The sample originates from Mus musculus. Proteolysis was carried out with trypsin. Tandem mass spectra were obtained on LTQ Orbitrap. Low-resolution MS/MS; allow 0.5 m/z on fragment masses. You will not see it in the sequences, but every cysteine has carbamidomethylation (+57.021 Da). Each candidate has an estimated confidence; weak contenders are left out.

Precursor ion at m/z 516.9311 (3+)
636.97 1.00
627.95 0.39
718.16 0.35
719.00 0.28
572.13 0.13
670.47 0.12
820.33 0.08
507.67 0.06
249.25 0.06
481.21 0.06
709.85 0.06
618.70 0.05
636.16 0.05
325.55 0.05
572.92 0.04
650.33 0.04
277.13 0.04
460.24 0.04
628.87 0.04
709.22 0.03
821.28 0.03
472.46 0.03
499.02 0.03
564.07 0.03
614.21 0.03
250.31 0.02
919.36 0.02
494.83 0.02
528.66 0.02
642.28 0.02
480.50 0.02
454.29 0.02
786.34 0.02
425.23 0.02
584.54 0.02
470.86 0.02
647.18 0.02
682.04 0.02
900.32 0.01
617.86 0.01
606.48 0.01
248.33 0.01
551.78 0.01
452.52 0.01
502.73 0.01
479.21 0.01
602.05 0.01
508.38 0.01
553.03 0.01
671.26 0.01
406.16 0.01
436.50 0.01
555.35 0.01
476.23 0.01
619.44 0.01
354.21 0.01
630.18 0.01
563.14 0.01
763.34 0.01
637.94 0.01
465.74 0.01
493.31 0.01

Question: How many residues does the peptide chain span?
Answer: Residues: 14.

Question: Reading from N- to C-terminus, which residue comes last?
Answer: K = lysine.

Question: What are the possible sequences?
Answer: IYESHVGISSHEGK(+6)
Reliability: very high, 99%

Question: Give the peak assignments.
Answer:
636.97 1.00 y12^2
627.95 0.39 y12-H2O^2
718.16 0.35 y13^2
719.00 0.28 ?
572.13 0.13 y11^2
670.47 0.12 b12^2
820.33 0.08 y8
507.67 0.06 ?
249.25 0.06 ?
481.21 0.06 ?
709.85 0.06 ?
618.70 0.05 ?
636.16 0.05 ?
325.55 0.05 ?
572.92 0.04 ?
650.33 0.04 y6
277.13 0.04 b2
460.24 0.04 y9^2
628.87 0.04 ?
709.22 0.03 ?
821.28 0.03 y8 iso1
472.46 0.03 ?
499.02 0.03 ?
564.07 0.03 ?
614.21 0.03 ?
250.31 0.02 ?
919.36 0.02 y9
494.83 0.02 ?
528.66 0.02 ?
642.28 0.02 ?
480.50 0.02 ?
454.29 0.02 ?
786.34 0.02 ?
425.23 0.02 ?
584.54 0.02 ?
470.86 0.02 ?
647.18 0.02 ?
682.04 0.02 ?
900.32 0.01 ?
617.86 0.01 ?
606.48 0.01 ?
248.33 0.01 ?
551.78 0.01 ?
452.52 0.01 ?
502.73 0.01 ?
479.21 0.01 ?
602.05 0.01 ?
508.38 0.01 ?
553.03 0.01 ?
671.26 0.01 ?
406.16 0.01 ?
436.50 0.01 ?
555.35 0.01 ?
476.23 0.01 ?
619.44 0.01 ?
354.21 0.01 ?
630.18 0.01 ?
563.14 0.01 ?
763.34 0.01 ?
637.94 0.01 ?
465.74 0.01 ?
493.31 0.01 ?

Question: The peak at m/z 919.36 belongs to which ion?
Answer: What appears at m/z 919.36 is y9, namely the last 9 residues (VGISSHEGK), charge 1+.

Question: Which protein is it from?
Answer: 1,4-alpha-glucan-branching enzyme (Gbe1, Q9D6Y9), residues 199 to 212; number of other genes with the same peptide: 1.